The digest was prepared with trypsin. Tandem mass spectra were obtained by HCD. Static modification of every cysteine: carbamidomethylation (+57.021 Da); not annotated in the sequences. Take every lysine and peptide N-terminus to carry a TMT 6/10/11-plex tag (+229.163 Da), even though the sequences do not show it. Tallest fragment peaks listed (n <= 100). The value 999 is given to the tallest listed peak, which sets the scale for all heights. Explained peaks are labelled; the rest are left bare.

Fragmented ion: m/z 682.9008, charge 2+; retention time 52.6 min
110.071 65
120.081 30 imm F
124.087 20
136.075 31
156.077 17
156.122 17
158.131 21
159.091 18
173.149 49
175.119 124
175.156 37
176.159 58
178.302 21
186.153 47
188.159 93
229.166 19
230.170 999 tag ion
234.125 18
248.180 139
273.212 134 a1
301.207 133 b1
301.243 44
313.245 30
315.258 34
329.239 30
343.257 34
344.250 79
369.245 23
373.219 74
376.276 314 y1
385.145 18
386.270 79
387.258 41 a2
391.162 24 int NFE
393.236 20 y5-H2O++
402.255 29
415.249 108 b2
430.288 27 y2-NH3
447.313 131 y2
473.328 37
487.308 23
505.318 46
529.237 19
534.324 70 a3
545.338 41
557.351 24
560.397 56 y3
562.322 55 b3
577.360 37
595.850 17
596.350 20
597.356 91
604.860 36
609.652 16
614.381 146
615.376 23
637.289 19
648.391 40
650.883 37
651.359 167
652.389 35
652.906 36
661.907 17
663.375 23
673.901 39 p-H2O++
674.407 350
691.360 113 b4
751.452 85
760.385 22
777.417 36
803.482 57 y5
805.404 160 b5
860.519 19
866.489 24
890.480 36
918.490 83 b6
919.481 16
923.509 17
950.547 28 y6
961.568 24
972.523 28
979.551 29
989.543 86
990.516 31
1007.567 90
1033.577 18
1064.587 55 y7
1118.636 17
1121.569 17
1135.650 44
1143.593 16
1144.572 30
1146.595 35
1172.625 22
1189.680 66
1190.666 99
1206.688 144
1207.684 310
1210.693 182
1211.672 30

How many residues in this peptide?
It contains 8 residues.

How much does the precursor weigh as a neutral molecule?
1363.787 Da, calculated as (m/z − 1.00728) × 2.

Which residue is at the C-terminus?
K = lysine.

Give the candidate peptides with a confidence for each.
1. ANFENLAK, 99%

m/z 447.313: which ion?
The annotation at m/z 447.313 is y2, which stands for the last 2 residues (AK), charge 1+.

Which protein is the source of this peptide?
Src substrate cortactin (CTTN, Q14247, Homo sapiens), residues 352 to 359 (shared; other genes: 1).

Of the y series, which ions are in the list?
y1, y2, y3, y5, y6 and y7.

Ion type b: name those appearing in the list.
b1, b2, b3, b4, b5 and b6.